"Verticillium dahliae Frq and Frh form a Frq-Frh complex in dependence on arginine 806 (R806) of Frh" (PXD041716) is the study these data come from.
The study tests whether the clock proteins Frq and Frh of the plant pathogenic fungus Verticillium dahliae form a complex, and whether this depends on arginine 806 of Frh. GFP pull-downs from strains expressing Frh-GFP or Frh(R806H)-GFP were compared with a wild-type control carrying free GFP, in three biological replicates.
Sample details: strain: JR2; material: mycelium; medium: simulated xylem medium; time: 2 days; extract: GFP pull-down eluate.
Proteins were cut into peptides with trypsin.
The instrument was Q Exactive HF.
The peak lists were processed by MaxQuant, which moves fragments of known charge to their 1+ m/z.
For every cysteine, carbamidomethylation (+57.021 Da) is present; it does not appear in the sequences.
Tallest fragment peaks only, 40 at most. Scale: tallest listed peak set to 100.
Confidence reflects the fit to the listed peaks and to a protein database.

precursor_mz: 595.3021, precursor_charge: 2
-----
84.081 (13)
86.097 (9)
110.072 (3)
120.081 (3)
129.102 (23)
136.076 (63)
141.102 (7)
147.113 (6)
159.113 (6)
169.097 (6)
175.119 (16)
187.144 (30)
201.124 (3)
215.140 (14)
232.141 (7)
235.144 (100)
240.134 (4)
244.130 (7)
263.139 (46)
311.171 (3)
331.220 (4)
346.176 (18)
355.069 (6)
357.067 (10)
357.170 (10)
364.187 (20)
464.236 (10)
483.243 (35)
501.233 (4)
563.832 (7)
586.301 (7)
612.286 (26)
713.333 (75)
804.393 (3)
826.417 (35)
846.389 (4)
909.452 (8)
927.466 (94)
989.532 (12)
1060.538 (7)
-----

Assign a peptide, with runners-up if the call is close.
YVTLTEGGHGR (high, 99%)

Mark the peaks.
86.10: immonium L/I, 110.07: immonium H, 136.08: immonium Y, 175.12: y(1), 187.14: int(TL-CO), 201.12: int(VT), 215.14: int(TL), 232.14: y(2), 235.14: a(2), 263.14: b(2), 346.18: b(3)-H2O, 357.17: y(7)++, 364.19: b(3), 464.24: y(9)++, 483.24: y(5), 586.30: prec-H2O++, 612.29: y(6), 713.33: y(7), 826.42: y(8), 909.45: y(9)-H2O, 927.47: y(9)

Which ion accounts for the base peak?
Peak m/z 235.144 -> a(2): the first 2 residues (YV), charge 1+, minus CO.

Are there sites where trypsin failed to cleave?
Zero missed sites.

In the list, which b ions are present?
b2 and b3.